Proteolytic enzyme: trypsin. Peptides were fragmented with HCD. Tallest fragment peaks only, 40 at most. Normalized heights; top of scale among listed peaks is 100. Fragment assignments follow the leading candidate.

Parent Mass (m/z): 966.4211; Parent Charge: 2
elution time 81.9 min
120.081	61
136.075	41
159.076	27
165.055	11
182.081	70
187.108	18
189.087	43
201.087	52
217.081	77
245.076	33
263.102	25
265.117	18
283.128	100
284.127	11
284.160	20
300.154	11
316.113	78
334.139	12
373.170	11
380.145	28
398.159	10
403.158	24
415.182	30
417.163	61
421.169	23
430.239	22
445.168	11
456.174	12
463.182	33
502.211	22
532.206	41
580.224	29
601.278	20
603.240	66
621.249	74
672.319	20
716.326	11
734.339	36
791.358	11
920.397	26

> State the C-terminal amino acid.
Tyrosine [Y].

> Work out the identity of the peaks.
y1: 182.08
y2: 283.13
y3: 398.16
b2: 159.08
b4: 421.17
b6: 621.25
b7: 734.34
b8: 791.36
b9: 920.40
y2-H2O: 265.12
y3-H2O: 380.15
y5-H2O: 580.22
b4-H2O: 403.16
b5-H2O: 532.21
b6-H2O: 603.24
b7-H2O: 716.33
int(SV): 187.11
int(DT-CO): 189.09
int(EA): 201.09
int(DT): 217.08
int(DE): 245.08
int(FD): 263.10
int(IGE): 300.15
int(DEA): 316.11
int(AFD): 334.14
int(DSVA): 373.17
int(GELD): 415.18
int(AEDT): 417.16
int(AFDE): 463.18
immonium F: 120.08
immonium Y: 136.08

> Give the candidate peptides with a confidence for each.
1. SAFDEAIGELDSVAEDTY	99%

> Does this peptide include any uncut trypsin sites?
No, none.

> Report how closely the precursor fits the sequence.
The m/z calculates to 966.4233, so the error is -2.3 ppm.